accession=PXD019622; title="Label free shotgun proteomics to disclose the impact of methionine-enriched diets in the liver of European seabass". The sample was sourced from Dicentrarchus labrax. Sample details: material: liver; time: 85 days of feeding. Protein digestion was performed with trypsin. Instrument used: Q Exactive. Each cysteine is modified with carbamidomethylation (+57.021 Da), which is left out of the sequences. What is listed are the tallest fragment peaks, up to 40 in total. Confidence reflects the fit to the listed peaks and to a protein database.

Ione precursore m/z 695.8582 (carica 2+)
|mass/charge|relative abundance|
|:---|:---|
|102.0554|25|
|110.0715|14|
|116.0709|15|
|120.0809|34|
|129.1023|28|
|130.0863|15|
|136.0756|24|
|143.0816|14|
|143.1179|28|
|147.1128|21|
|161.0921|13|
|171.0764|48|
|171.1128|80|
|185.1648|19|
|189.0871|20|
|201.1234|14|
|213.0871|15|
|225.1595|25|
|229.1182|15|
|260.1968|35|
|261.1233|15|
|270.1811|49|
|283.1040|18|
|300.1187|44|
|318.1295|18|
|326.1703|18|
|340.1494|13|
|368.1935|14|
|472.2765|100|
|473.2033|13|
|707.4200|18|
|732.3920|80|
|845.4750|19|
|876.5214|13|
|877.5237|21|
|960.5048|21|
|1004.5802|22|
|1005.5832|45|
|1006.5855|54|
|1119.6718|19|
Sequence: STELDLPYPDLK (0.99)
Mods: none | Elemental formula: C63H99N13O22 | Calculated mass: 1389.7028 Da | Error: -0.7 ppm | Share of listed intensity explained: 54% | Bond coverage: 8 of 11 | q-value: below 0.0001 | Source protein: AMP deaminase (ampd2a, A0A8C4I0F2) | Protein positions: 409-420 | Protein's organism: Dicentrarchus labrax
Fragment matches: y1 147.1128, y2 260.1968, y4 472.2765, y6 732.3920, y7 845.4750, y8 960.5048, b2 189.0871, b3 318.1295, y1-18 129.1023, y1-17 130.0863, b2-18 171.0764, b3-18 300.1187, a2 161.0921, int(LD-28) 201.1234, int(PD) 213.0871, int(LD) 229.1182, int(PY) 261.1233, int(DLP) 326.1703, int(PYPD) 473.2033, immonium E 102.0554, immonium Y 136.0756